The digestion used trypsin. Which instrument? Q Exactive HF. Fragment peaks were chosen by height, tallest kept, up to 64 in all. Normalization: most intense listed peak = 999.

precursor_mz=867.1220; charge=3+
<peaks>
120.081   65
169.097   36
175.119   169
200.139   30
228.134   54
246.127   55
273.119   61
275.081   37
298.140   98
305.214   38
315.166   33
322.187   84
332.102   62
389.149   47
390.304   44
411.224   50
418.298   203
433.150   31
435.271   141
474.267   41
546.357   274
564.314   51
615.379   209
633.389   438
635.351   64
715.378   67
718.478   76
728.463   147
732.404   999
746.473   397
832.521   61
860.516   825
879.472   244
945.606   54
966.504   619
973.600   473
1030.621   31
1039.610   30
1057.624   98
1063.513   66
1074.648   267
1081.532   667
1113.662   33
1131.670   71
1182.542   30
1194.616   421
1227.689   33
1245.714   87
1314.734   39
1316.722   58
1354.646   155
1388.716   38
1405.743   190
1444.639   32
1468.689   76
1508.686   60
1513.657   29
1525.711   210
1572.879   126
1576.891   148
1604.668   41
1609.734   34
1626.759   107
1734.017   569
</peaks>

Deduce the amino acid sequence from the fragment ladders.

Taking the precursor at m/z 867.1220 with its charge of 3+, we get a neutral mass of 2598.344 Da.

From the C-terminus, the y series, with water plus one proton (19.018) as its origin:
y1 175.119: +156.101 = R
y2 322.187: +147.068 = F
y3 435.271: +113.084 = L/I
y4 564.314: +129.043 = E
y5 635.351: +71.037 = A
y6 732.404: +97.053 = P
y7 879.472: +147.068 = F
y8 966.504: +87.032 = S
y9 1081.532: +115.028 = D
y10 1194.616: +113.084 = L/I
y11 1354.646: +160.030 = C(+57.02)
y12 1468.689: +114.043 = N
y13 1525.711: +57.022 = G
y14 1626.759: +101.048 = T
Gap between the last y ion and the whole peptide (MH+): 972.59 = an unassigned stretch

For the b series, read from the N-terminus and start from a proton (1.007):
b1 418.298: +417.291 = L/I with the terminal +304.21
b2 546.357: +128.059 = Q
b3 633.389: +87.032 = S
b4 746.473: +113.084 = L/I
b5 860.516: +114.043 = N
b6 973.600: +113.084 = L/I
b7 1074.648: +101.048 = T
b8 1131.670: +57.022 = G
b9 1245.714: +114.044 = N
b10 1405.743: +160.029 = C(+57.02)

Record: peptide [TMTpro]-LQSLNLTGNC[Carbamidomethyl]LDSFPAELFR, matched; mass 2598.344 Da, calculated. These steps cannot tell L from I.

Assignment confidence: 0.99
Peak assignments:
imm F: 120.081
internal PA: 169.097
y(1)+: 175.119
internal LN-CO: 200.139
internal LN: 228.134
internal TGN: 273.119
internal NC[Carbamidomethyl]: 275.081
internal PAE: 298.140
intact tag: 305.214
internal SLN: 315.166
y(2)+: 322.187
internal GNC[Carbamidomethyl]: 332.102
internal C[Carbamidomethyl]LD: 389.149
a(1)+: 390.304
internal PAEL: 411.224
b(1)+: 418.298
internal TGNC[Carbamidomethyl]: 433.150
y(3)+: 435.271
b(2)+: 546.357
y(4)+: 564.314
b(3)-H2O+: 615.379
b(3)+: 633.389
y(5)+: 635.351
y(6)-NH3+: 715.378
a(4)+: 718.478
b(4)-H2O+: 728.463
y(6)+: 732.404
b(4)+: 746.473
a(5)+: 832.521
b(5)+: 860.516
y(7)+: 879.472
a(6)+: 945.606
y(8)+: 966.504
b(6)+: 973.600
b(7)-NH3+: 1057.624
y(9)-H2O+: 1063.513
b(7)+: 1074.648
y(9)+: 1081.532
b(8)-H2O+: 1113.662
b(8)+: 1131.670
y(10)+: 1194.616
b(9)+: 1245.714
y(11)+: 1354.646
b(10)-NH3+: 1388.716
b(10)+: 1405.743
y(12)+: 1468.689
y(13)-NH3+: 1508.686
y(13)+: 1525.711
y(14)-NH3+: 1609.734
y(14)+: 1626.759